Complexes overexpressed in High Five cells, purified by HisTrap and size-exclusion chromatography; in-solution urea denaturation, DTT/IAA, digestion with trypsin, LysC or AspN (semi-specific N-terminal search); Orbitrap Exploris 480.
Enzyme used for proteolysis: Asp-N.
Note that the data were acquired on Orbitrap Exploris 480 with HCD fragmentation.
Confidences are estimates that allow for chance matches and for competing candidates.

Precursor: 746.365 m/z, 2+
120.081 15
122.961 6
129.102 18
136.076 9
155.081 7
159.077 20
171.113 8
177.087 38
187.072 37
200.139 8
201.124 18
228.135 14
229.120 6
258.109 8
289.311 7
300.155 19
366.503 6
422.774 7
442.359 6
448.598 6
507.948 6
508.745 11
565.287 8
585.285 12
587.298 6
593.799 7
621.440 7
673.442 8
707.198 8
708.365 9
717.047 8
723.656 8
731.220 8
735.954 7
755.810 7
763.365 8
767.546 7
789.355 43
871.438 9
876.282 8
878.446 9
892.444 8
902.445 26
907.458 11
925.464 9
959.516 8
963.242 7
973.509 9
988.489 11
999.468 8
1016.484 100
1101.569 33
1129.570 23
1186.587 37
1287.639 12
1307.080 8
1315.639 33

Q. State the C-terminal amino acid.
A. The residue is serine (S).

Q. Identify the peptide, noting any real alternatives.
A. DALMRSDINLGEAS (prob. 90%)

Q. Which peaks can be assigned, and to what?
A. 177.087: y2, 187.072: b2, 300.155: b3, 587.298: b5, 789.355: b7, 902.445: b8, 1016.484: b9, 508.745: b9 2+, 1129.570: b10, 565.287: b10 2+, 1186.587: b11, 593.799: b11 2+, 1315.639: b12, 1287.639: y12-H2O, 585.285: b11-NH3 2+, 159.077: a2, 988.489: a9, 1101.569: a10, 171.113: int(LG), 200.139: int(IN-CO), 201.124: int(DI-CO), 228.135: int(IN), 229.120: int(DI), 258.109: int(GEA)

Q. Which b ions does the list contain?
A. b2, b3, b5, b7, b8, b9, b10, b11 and b12.

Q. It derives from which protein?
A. LOW QUALITY PROTEIN: GRB10-interacting GYF protein 2-like (LOC113495531, A0A7E5VP23), residues 491 to 504 (shared; other genes: 1).

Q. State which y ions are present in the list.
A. y2.

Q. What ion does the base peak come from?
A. The peak at m/z 1016.484 is the ion b9, which here means the first 9 residues (DALMRSDIN), charge 1+.